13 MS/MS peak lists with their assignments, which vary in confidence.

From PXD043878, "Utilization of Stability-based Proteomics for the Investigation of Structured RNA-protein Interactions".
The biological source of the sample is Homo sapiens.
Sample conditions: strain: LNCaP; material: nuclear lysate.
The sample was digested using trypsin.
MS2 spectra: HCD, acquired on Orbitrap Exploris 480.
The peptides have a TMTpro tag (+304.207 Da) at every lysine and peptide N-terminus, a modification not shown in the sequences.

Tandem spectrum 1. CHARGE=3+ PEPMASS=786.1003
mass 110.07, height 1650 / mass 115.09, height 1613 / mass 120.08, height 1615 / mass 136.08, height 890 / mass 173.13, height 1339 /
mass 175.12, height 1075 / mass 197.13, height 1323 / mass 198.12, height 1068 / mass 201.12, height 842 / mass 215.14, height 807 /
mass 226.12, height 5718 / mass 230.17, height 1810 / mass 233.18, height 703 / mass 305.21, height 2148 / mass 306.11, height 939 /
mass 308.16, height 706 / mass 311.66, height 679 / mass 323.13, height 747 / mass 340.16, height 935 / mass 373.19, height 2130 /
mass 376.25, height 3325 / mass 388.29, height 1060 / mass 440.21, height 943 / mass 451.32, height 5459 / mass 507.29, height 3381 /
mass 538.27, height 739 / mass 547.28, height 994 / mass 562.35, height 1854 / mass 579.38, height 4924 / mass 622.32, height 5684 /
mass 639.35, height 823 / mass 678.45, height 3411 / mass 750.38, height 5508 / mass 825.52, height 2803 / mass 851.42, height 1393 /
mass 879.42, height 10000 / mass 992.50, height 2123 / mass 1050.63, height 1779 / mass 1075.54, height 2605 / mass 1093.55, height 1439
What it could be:
#1 AMDQEITVNPQFVQK, probability 0.99
PTMs: only the fixed ones
Formula: C92[13C]14H172N22[15N]4O31S
Mass error: +1.6 ppm
Share of listed intensity explained: 83%
Source protein: COP9 signalosome complex subunit 3 (COPS3, Q9UNS2)
Peak labels: imm F at 120.08 | int. TV-CO at 173.13 | int. IT-H2O at 197.13 | int. PQ-CO at 198.12 | int. TV at 201.12 | int. IT at 215.14 | int. PQ at 226.12 | cleaved tag at 305.21 | int. NPQ at 340.16 | int. PQF at 373.19 | b1 at 376.25 | y1 at 451.32 | b2 at 507.29 | y2-NH3 at 562.35 | y2 at 579.38 | b3 at 622.32 | y3 at 678.45 | b4 at 750.38 | y4 at 825.52 | a5 at 851.42 | b5 at 879.42 | b6 at 992.50 | y6 at 1050.63 | b7-H2O at 1075.54 | b7 at 1093.55

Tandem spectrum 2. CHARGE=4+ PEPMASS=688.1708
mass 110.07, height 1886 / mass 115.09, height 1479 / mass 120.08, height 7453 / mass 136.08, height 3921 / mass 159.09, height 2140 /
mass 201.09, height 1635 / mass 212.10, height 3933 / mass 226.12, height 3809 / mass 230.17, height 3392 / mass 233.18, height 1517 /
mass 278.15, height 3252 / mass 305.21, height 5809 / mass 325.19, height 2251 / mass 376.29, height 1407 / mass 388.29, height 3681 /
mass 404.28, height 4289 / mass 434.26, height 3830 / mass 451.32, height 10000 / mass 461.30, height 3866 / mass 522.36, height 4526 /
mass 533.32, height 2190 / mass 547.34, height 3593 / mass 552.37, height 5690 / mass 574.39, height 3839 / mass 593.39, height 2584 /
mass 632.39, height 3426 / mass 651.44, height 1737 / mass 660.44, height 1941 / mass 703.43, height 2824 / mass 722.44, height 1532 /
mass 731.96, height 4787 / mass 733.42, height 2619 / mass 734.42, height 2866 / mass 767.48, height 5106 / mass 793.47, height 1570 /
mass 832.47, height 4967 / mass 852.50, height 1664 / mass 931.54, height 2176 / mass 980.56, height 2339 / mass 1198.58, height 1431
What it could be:
#1 EVVAEVVKAPQVVAEAAK, probability 0.99
PTMs: only the fixed ones
Formula: C106[13C]21H216N24[15N]6O35
Mass error: -1.1 ppm
Share of listed intensity explained: 43%
Source protein: H/ACA ribonucleoprotein complex subunit DKC1 (DKC1, O60832)
Peak labels: cleaved tag at 305.21 | int. PQV at 325.19 | b1 at 434.26 | y1 at 451.32 | y2 at 522.36 | b2 at 533.32 | y3 at 593.39 | b3 at 632.39 | b4 at 703.43 | y4 at 722.44 | b8++ at 731.96 | b9++ at 767.48 | y5 at 793.47 | b5 at 832.47 | b6 at 931.54

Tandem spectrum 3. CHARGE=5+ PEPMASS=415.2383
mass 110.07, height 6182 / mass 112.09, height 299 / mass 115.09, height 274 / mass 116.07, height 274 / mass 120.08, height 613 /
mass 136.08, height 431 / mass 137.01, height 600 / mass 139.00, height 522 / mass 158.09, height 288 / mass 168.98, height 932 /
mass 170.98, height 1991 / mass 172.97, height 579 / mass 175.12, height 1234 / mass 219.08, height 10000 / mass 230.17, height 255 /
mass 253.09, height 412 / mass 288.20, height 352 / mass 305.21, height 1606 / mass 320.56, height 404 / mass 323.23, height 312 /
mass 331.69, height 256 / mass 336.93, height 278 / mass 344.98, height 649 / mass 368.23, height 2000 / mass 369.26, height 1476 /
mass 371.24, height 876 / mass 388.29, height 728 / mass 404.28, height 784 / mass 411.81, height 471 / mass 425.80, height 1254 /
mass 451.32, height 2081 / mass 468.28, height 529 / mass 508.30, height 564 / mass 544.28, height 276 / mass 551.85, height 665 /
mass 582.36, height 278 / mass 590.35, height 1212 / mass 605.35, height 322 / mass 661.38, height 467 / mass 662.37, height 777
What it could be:
#1 KLHDM(ox)LGPHMLR, probability 0.55
#2 KLHDMLGPHM(ox)LR, probability 0.30
These differ only in where the modification sits.
Source protein: Chromodomain-helicase-DNA-binding protein 4 (CHD4, Q14839)
Peak labels (best match): imm H at 110.07 | imm R-NH3 at 112.09 | y1-NH3 at 158.09 | y1 at 175.12 | y2 at 288.20 | cleaved tag at 305.21 | b4+++ at 368.23 | b1++ at 369.26 | b2++ at 425.80 | b4++ at 551.85

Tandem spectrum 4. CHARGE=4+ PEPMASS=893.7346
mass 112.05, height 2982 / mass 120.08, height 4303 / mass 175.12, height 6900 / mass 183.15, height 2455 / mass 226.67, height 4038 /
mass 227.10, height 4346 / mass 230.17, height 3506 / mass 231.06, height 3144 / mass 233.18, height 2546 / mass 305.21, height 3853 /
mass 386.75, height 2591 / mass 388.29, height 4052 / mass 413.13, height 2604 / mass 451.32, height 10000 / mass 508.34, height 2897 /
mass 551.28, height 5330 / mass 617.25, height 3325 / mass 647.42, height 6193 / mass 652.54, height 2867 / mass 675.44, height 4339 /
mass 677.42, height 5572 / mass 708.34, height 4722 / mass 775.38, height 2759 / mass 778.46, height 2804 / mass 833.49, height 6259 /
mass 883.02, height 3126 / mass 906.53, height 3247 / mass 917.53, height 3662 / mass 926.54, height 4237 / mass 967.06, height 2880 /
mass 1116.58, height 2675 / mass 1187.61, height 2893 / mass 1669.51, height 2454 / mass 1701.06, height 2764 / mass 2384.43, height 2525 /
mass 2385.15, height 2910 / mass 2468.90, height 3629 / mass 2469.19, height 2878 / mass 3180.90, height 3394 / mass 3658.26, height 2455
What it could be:
#1 LTSAIAKQEDVSVQLEALDIMADM(ox)LSR, probability 0.85
PTMs: oxidation on M24
Formula: C141[13C]14H265N35[15N]4O51S2
Mass error: -1.2 ppm
Share of listed intensity explained: 35%
Source protein: Cullin-associated NEDD8-dissociated protein 1 (CAND1, Q86VP6)
Peak labels: y1 at 175.12 | cleaved tag at 305.21 | b7++ at 647.42 | b4 at 677.42 | y6 at 708.34 | y7-CH4SO at 775.38 | b10++ at 833.49 | b11++ at 883.02 | b12-H2O++ at 917.53 | b12++ at 926.54 | b13-H2O++ at 967.06 | y11-CH4SO at 1187.61

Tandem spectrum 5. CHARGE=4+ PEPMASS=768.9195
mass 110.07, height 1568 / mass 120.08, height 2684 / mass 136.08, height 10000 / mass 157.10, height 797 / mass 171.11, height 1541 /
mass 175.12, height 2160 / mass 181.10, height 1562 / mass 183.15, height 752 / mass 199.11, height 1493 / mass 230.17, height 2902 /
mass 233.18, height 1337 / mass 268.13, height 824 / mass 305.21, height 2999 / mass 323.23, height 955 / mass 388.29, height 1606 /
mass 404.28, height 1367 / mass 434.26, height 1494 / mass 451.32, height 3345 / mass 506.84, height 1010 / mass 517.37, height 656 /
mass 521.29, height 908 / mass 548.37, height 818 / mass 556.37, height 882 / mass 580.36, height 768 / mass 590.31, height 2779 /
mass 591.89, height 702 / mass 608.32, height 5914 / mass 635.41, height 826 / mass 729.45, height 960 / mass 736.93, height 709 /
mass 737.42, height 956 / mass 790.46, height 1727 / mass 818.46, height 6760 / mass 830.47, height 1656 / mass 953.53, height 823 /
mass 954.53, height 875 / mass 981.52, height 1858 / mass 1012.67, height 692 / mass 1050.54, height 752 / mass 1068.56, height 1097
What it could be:
#1 ESSPLYSPTFSDSTSAVKEK, probability 0.99
PTMs: only the fixed ones
Formula: C118[13C]21H221N25[15N]6O45
Mass error: +0.1 ppm
Share of listed intensity explained: 76%
Source protein: Microtubule-associated protein 1B (MAP1B, P46821)
Peak labels: imm F at 120.08 | imm Y at 136.08 | int. AV at 171.11 | int. PT-H2O at 181.10 | int. PT at 199.11 | cleaved tag at 305.21 | b1 at 434.26 | y1 at 451.32 | y3++ at 506.84 | b2 at 521.29 | y4++ at 556.37 | y2 at 580.36 | b3-H2O at 590.31 | y5++ at 591.89 | b3 at 608.32 | y6++ at 635.41 | y8++ at 729.45 | a5 at 790.46 | b5 at 818.46 | y10++ at 830.47 | a6 at 953.53 | y12++ at 954.53 | b6 at 981.52 | y3 at 1012.67 | b7-H2O at 1050.54 | b7 at 1068.56

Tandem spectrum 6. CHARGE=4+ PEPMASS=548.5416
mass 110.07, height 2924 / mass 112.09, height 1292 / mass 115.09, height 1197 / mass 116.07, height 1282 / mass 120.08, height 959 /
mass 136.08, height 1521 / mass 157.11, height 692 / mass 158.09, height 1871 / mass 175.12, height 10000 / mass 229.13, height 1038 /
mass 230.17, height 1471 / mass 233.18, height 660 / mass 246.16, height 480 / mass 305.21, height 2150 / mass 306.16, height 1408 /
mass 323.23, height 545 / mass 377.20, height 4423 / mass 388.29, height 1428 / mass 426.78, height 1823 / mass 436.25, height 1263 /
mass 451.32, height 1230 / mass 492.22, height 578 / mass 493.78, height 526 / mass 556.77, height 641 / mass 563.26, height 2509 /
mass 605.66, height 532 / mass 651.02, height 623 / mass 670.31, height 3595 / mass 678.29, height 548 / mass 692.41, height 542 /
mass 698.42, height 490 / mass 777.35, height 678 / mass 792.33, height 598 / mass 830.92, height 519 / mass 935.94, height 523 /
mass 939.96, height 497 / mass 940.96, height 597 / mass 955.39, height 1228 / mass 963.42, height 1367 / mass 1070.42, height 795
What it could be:
#1 KDIRDYNDADMAR, probability 0.99
PTMs: only the fixed ones
Formula: C80[13C]14H153N23[15N]4O30S
Mass error: +1.1 ppm
Share of listed intensity explained: 63%
Source protein: LRP chaperone MESD (MESD, Q14696)
Peak labels: imm R-NH3 at 112.09 | imm Y at 136.08 | y1-H2O at 157.11 | y1-NH3 at 158.09 | y1 at 175.12 | y2-NH3 at 229.13 | y2 at 246.16 | cleaved tag at 305.21 | y3 at 377.20 | b2++ at 426.78 | y4 at 492.22 | y5 at 563.26 | b10+++ at 605.66 | y11++ at 670.31 | y6 at 678.29 | y7 at 792.33 | y8 at 955.39 | y9 at 1070.42

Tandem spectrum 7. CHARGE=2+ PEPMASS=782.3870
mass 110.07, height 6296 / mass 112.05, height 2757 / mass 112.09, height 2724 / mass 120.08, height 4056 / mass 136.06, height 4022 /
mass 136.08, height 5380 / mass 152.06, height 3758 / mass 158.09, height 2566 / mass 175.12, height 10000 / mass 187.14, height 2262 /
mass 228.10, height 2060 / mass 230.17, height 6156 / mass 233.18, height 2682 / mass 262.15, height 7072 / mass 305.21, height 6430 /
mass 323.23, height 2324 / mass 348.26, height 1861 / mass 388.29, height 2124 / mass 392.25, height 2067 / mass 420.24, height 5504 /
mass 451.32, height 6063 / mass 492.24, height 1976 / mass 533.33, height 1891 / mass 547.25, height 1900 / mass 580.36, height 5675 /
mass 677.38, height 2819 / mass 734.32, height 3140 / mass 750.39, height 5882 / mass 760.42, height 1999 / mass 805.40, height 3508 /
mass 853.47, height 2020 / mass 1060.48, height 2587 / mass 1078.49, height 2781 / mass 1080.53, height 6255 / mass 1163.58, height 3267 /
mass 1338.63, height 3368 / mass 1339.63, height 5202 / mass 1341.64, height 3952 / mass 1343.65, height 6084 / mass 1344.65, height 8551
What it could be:
#1 DLSGM(ox)FTTESR, probability 0.99
PTMs: oxidation on M5
Formula: C59[13C]7H107N15[15N]2O24S
Mass error: +1.5 ppm
Share of listed intensity explained: 38%
Source protein: Cleavage and polyadenylation specificity factor subunit 1 (CPSF1, Q10570)
Peak labels: imm R-NH3 at 112.09 | imm F at 120.08 | y1-NH3 at 158.09 | y1 at 175.12 | y2 at 262.15 | cleaved tag at 305.21 | a1 at 392.25 | b1 at 420.24 | y4 at 492.24 | b2 at 533.33 | b4 at 677.38 | p-CH4SO++ at 750.39 | b5-CH4SO at 760.42 | y10-CH4SO at 1080.53

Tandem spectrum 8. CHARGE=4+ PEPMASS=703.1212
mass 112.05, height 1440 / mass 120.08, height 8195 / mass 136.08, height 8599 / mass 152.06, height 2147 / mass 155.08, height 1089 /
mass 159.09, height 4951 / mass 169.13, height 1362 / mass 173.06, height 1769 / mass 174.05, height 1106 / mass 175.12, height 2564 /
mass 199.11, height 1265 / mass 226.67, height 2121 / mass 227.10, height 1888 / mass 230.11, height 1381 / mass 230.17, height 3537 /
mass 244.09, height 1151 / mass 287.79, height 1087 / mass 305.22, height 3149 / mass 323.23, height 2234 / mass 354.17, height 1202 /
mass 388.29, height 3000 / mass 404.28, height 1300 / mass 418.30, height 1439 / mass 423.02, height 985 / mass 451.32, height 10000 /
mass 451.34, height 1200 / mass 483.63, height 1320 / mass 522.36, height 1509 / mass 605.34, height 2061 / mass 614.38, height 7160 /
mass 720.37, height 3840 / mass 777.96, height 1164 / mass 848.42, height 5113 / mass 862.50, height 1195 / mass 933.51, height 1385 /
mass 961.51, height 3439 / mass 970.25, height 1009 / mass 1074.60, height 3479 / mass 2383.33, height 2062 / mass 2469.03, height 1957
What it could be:
#1 GWGDQLIWTQTYEEALYK, probability 0.90
PTMs: only the fixed ones
Formula: C119[13C]14H195N25[15N]4O37
Mass error: -2.2 ppm
Share of listed intensity explained: 54%
Source protein: Anterior gradient protein 2 homolog (AGR2, O95994)
Peak labels: imm Y at 136.08 | imm W at 159.09 | int. GD at 173.06 | int. TQ at 230.11 | int. DQ at 244.09 | cleaved tag at 305.22 | y1 at 451.32 | b3 at 605.34 | y2 at 614.38 | b4 at 720.37 | b5 at 848.42 | a6 at 933.51 | b6 at 961.51 | b7 at 1074.60

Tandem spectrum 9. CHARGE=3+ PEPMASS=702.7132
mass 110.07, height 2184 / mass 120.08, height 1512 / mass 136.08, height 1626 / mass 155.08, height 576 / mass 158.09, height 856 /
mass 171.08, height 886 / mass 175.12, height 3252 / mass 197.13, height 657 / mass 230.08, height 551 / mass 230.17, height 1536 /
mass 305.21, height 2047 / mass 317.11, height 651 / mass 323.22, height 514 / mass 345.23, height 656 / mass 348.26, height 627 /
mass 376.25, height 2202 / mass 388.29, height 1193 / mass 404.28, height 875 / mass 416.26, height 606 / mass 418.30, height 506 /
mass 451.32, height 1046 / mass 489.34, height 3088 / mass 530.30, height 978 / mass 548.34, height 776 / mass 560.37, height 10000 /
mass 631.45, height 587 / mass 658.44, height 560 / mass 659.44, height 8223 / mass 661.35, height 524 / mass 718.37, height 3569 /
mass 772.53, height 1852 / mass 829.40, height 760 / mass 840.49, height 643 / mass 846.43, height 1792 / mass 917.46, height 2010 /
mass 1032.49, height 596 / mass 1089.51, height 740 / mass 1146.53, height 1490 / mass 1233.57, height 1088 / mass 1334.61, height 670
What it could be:
#1 AIAVLTSGGDAQGMNAAVR, probability 0.99
PTMs: only the fixed ones
Formula: C82[13C]7H153N25[15N]2O29S
Mass error: -2.2 ppm
Share of listed intensity explained: 77%
Source protein: ATP-dependent 6-phosphofructokinase, muscle type (PFKM, P08237)
Peak labels: y1-NH3 at 158.09 | y1 at 175.12 | int. GGD at 230.08 | cleaved tag at 305.21 | int. SGGD at 317.11 | y3 at 345.23 | a1 at 348.26 | b1 at 376.25 | y4 at 416.26 | b2 at 489.34 | y5 at 530.30 | b3 at 560.37 | a4 at 631.45 | b4 at 659.44 | y6 at 661.35 | y7 at 718.37 | b5 at 772.53 | y8-NH3 at 829.40 | y8 at 846.43 | y9 at 917.46 | y10 at 1032.49 | y11 at 1089.51 | y12 at 1146.53 | y13 at 1233.57 | y14 at 1334.61

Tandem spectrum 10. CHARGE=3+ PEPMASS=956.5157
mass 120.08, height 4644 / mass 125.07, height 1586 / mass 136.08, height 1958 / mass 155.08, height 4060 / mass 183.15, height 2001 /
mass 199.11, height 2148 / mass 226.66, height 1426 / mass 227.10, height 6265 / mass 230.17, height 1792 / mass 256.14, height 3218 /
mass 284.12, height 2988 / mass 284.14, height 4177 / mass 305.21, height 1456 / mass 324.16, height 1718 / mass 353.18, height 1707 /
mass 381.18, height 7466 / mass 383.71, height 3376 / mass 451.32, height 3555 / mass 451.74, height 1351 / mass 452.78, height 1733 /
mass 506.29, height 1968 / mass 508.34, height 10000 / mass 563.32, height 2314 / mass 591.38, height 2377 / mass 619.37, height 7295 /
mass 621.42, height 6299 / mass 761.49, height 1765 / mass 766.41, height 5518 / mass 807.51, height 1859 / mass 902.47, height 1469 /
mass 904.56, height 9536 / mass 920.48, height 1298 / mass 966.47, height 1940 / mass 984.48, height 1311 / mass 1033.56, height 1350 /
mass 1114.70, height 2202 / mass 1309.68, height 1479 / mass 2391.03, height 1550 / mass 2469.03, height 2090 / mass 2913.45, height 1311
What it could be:
#1 SNLM(ox)MSLFEPGPEPLPWLGK, probability 0.99
PTMs: oxidation on M4
Formula: C120[13C]14H209N25[15N]4O35S2
Mass error: -0.2 ppm
Share of listed intensity explained: 79%
Source protein: Integrator complex subunit 14 (INTS14, Q96SY0)
Peak labels: imm F at 120.08 | int. PG at 155.08 | int. EP-CO at 199.11 | int. EP at 227.10 | int. PW-CO at 256.14 | int. EPG at 284.12 | int. PW at 284.14 | cleaved tag at 305.21 | int. PEP at 324.16 | int. EPGP at 381.18 | y1 at 451.32 | y5++ at 452.78 | b2 at 506.29 | y2 at 508.34 | a3 at 591.38 | b3 at 619.37 | y3 at 621.42 | b4 at 766.41 | y4 at 807.51 | y5 at 904.56 | b6-CH4SO at 920.48 | b6-H2O at 966.47 | b6 at 984.48 | b7-CH4SO at 1033.56 | y7 at 1114.70 | b9-CH4SO at 1309.68

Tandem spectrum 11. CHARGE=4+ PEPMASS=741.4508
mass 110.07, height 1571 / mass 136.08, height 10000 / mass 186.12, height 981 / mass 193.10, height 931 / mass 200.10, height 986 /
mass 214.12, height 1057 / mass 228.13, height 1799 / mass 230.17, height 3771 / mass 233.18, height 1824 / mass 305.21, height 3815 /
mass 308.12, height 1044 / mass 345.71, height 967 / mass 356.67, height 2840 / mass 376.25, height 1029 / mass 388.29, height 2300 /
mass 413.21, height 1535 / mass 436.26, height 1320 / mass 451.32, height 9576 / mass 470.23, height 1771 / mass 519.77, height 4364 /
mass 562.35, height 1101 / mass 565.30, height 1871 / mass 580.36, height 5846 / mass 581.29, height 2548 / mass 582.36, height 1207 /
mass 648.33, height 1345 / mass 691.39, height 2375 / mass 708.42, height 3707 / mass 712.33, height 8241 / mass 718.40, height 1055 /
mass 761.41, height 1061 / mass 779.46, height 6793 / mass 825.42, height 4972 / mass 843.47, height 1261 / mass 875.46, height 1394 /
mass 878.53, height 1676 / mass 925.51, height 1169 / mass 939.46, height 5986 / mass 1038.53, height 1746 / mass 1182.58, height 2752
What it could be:
#1 ANVEKPVKLEVFNMK, probability 0.90
PTMs: only the fixed ones
Formula: C111[13C]28H232N24[15N]8O34S
Mass error: -3.1 ppm
Share of listed intensity explained: 17%
Source protein: Golgi reassembly-stacking protein 1 (GORASP1, Q9BQQ3)
Peak labels: cleaved tag at 305.21 | b1 at 376.25 | y1 at 451.32 | y2 at 582.36 | b4 at 718.40 | y4 at 843.47 | y5-NH3 at 925.51

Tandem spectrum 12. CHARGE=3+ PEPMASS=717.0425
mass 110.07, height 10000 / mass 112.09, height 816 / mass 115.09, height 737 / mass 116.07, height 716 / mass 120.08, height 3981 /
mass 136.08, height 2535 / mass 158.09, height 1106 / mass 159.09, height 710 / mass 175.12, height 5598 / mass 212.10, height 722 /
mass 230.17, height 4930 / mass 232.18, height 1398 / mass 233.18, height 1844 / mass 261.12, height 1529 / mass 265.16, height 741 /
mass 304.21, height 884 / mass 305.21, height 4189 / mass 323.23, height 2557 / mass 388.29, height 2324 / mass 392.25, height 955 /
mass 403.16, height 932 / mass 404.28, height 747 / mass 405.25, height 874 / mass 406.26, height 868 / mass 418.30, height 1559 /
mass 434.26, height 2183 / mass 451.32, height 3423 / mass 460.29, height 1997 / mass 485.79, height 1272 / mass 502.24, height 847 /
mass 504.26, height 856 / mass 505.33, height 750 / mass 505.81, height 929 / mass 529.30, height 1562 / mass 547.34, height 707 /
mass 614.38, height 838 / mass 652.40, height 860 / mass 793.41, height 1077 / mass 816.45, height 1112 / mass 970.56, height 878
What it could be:
#1 EIMDAAEDYAKER, probability 0.90
PTMs: only the fixed ones
Formula: C80[13C]14H151N19[15N]4O31S
Mass error: +1.8 ppm
Share of listed intensity explained: 29%
Source protein: Aspartate--tRNA ligase, cytoplasmic (DARS1, P14868)
Peak labels: imm R-NH3 at 112.09 | imm Y at 136.08 | y1-NH3 at 158.09 | y1 at 175.12 | cleaved tag at 305.21 | a1 at 406.26 | b1 at 434.26 | y5++ at 485.79 | b2 at 547.34 | b4 at 793.41 | y5 at 970.56

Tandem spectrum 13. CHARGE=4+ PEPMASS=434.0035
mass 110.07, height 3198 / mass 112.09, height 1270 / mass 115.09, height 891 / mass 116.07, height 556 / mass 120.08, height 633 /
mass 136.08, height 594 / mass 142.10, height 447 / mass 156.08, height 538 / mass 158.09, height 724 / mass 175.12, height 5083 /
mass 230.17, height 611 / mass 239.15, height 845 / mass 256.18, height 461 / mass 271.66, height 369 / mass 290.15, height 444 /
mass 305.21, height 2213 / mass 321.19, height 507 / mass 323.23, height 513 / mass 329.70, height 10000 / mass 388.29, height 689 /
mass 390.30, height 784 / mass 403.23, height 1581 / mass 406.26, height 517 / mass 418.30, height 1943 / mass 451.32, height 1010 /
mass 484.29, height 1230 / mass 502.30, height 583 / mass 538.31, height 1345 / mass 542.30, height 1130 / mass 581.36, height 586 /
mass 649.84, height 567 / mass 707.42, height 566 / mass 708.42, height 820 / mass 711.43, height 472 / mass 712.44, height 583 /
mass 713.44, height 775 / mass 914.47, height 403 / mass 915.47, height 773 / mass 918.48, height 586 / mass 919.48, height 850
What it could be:
#1 LSGREIDVRIDR, probability 0.45
#2 ISGREIDVRLDR, probability 0.45
I/L variants: identical fragment masses.
Peak labels (best match): imm R-NH3 at 112.09 | y1-NH3 at 158.09 | y1 at 175.12 | int. VR at 256.18 | y4-NH3++ at 271.66 | y2 at 290.15 | cleaved tag at 305.21 | y5-NH3++ at 321.19 | y5++ at 329.70 | a1 at 390.30 | y3 at 403.23 | b1 at 418.30 | int. IDVR at 484.29 | b7++ at 538.31 | y4-NH3 at 542.30 | y11-NH3++ at 649.84